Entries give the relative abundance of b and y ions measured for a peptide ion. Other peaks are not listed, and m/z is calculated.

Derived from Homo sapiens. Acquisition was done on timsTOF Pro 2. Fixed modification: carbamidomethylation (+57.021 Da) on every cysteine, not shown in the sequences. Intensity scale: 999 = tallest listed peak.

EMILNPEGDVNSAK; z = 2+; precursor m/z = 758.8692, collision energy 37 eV
261.090	386 (b2)
374.174	448 (b3)
419.225	218 (y4)
487.258	282 (b4)
518.293	222 (y5)
601.301	367 (b5)
690.342	197 (y7)
819.384	118 (y8)
827.397	104 (b7)
916.437	999 (y9)
1030.480	145 (y10)
1098.514	95 (b10)
1143.564	253 (y11)
1256.648	143 (y12)

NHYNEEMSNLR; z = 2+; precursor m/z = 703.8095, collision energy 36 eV
252.109	882 (b2)
415.172	541 (b3)
489.278	380 (y4)
620.318	123 (y5)
749.361	435 (y6)
787.301	385 (b6)
878.404	173 (y7)
992.447	234 (y8)
1155.510	999 (y9)

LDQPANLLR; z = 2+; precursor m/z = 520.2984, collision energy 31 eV
229.118	282 (b2)
357.177	390 (b3)
401.287	526 (y3)
515.330	279 (y4)
586.367	231 (y5)
683.420	999 (y6)
811.478	303 (y7)
926.505	172 (y8)

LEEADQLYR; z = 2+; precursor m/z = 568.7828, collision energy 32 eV
243.134	353 (b2)
338.182	999 (y2)
451.266	204 (y3)
579.325	411 (y4)
694.352	342 (y5)
765.389	215 (y6)
894.432	211 (y7)
1023.474	273 (y8)

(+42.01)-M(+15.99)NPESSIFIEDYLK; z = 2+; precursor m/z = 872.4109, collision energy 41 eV
304.096	619 (b2)
401.149	85 (b3)
530.192	460 (b4)
538.287	522 (y4)
617.224	760 (b5)
667.330	630 (y5)
780.414	528 (y6)
927.482	613 (y7)
964.408	437 (b8)
1040.566	522 (y8)
1127.598	534 (y9)
1206.535	806 (b10)
1214.630	386 (y10)
1440.726	999 (y12)

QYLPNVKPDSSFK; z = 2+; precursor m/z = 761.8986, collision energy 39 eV
292.129	722 (b2)
405.213	502 (b3)
468.245	733 (y4)
680.325	375 (y6)
808.420	635 (y7)
843.472	329 (b7)
907.488	468 (y8)
1021.531	427 (y9)
1055.552	999 (b9)
1118.584	485 (y10)
1231.668	699 (y11)